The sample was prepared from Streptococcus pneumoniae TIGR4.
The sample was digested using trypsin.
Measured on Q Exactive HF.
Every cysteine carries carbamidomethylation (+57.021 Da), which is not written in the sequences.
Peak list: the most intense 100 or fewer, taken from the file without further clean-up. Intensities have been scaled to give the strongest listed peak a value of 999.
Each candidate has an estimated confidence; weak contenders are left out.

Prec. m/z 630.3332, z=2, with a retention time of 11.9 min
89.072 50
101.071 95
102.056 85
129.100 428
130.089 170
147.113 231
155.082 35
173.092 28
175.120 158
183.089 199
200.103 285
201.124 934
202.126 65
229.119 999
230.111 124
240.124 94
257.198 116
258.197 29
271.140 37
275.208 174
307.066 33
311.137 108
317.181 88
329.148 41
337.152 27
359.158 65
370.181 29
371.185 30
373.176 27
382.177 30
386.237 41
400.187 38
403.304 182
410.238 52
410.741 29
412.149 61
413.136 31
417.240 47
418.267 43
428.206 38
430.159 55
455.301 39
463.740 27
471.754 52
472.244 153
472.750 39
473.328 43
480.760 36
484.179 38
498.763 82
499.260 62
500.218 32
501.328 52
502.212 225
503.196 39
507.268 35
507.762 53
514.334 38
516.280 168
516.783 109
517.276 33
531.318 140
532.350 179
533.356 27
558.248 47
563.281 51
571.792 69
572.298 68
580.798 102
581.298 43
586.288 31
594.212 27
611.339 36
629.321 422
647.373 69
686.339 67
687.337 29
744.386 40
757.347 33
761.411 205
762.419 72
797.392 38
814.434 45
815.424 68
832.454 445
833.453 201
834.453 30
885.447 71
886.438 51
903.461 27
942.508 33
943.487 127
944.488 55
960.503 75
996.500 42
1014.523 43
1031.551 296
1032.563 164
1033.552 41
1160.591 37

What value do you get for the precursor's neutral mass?
(m/z − 1.00728) × 2 = 1258.652 Da.

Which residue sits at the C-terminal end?
Lysine (K)

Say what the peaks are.
y1 +K: 147.113
y2 +K: 275.208
y3 +K: 403.304
y4 +E: 532.350
y5 +D: 647.373
y6 +N: 761.411
y7 +A: 832.454
y8 +Q: 960.503
y8^2: 480.760
y9 +A: 1031.551
y9^2: 516.280
y10 +E: 1160.591
y10^2: 580.798
b2 +VE: 229.119
y2-H2O: 257.198
y4-H2O: 514.334
y6-NH3: 744.386
y7-H2O: 814.434
y7-NH3: 815.424
y8-H2O: 942.508
y8-NH3: 943.487
y8-H2O^2: 471.754
y8-NH3^2: 472.244
y9-NH3: 1014.523
y9-H2O^2: 507.268
y9-NH3^2: 507.762
y10-H2O^2: 571.792
a2: 201.124
int(AQ): 200.103
int(AQA): 271.140
int(EAQ-H2O): 311.137
int(EAQ): 329.148
int(EKK): 386.237
int(ANDE): 430.159
imm Q: 101.071
imm E: 102.056
a2 isotope: 202.126
y9^2 isotope: 516.783
y4 isotope: 533.356
y10-H2O^2 isotope: 572.298
y10^2 isotope: 581.298
y6 isotope: 762.419
y7 isotope: 833.453
y7 2nd isotope: 834.453
y8-NH3 isotope: 944.488
y9 isotope: 1032.563

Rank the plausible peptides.
VEAQANDEKKK
Match confidence: 99%

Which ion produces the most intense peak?
Peak m/z 229.119 -> b2: the first 2 residues (VE), charge 1+.

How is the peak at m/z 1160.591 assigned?
The peak at m/z 1160.591 comes from y10, that is, the last 10 residues (EAQANDEKKK), charge 1+.

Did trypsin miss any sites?
Number missed: 2, directly after K9 and K10.